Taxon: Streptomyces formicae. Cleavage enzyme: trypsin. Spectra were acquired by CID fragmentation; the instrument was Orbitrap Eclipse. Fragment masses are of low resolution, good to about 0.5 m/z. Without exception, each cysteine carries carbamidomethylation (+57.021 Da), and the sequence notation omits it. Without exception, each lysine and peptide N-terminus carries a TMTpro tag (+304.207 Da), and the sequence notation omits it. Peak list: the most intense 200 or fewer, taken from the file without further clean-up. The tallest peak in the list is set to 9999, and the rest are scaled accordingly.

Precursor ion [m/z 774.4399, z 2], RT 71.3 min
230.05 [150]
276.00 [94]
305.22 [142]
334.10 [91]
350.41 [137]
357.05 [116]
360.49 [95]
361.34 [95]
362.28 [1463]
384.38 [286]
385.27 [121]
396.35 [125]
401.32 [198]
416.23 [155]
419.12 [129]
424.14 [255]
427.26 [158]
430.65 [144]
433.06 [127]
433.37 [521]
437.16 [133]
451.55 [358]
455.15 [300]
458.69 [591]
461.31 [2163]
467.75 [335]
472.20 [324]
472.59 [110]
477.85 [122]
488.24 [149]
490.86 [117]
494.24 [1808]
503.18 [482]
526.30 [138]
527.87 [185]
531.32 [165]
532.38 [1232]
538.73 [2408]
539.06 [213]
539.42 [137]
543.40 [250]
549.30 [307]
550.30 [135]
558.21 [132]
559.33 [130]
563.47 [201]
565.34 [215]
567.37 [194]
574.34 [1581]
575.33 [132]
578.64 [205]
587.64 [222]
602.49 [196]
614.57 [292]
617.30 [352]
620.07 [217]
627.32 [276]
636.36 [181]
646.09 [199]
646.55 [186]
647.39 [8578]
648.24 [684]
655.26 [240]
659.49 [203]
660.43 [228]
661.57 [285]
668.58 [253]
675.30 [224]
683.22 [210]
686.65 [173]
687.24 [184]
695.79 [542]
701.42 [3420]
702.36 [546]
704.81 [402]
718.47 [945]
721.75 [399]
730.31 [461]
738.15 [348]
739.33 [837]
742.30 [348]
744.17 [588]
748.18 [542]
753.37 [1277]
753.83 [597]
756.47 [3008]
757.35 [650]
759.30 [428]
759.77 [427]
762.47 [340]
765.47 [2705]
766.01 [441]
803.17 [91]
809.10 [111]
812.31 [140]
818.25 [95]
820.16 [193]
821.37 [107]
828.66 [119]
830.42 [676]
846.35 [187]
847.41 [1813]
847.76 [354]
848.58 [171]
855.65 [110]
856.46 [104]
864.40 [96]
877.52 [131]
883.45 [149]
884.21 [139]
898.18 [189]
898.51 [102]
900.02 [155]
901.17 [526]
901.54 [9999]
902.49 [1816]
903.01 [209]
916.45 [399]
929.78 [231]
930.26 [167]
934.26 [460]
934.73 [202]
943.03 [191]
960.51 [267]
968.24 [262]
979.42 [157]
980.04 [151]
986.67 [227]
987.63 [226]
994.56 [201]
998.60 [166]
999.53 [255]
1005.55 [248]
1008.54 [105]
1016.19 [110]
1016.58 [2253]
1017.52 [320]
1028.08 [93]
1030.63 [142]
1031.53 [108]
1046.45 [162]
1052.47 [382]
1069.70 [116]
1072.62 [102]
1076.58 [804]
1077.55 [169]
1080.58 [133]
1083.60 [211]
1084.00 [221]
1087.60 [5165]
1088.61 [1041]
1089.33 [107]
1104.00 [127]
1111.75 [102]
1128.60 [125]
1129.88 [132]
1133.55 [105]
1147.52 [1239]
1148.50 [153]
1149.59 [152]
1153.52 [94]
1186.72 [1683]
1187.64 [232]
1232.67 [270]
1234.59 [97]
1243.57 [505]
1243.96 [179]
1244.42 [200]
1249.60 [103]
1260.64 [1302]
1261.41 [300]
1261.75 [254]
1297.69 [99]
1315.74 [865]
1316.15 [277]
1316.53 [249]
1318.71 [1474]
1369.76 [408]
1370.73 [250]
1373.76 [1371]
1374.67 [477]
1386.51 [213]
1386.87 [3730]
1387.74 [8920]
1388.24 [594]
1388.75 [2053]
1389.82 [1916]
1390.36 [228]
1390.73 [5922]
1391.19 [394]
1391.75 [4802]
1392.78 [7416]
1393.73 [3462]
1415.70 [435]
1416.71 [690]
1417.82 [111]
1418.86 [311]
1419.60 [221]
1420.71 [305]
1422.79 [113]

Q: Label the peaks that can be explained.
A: 543.40: y5, 701.42: y7 +SA, 901.54: y9 +AE, 1016.58: y10 +D, 1087.60: y11 +A, 1186.72: y12 +V, 362.28: b1 +G, 461.31: b2 +V, 532.38: b3 +A, 647.39: b4 +D, 718.47: b5 +A, 847.41: b6 +E, 1005.55: b8 +SA, 1076.58: b9 +A, 1147.52: b10 +A, 1260.64: b11 +L, 1373.76: b12 +I, 384.38: y3-17, 999.53: y10-17, 916.45: b7-18, 433.37: a2, 1232.67: a11, 765.47: precursor-18^2, 648.24: b4 13C, 702.36: y7 13C, 902.49: y9 13C, 1017.52: y10 13C, 1077.55: b9 13C, 1088.61: y11 13C, 1148.50: b10 13C, 1187.64: y12 13C, 1374.67: b12 13C

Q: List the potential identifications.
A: GVADAESAAALIR
ID confidence: 99%
Next best: n/a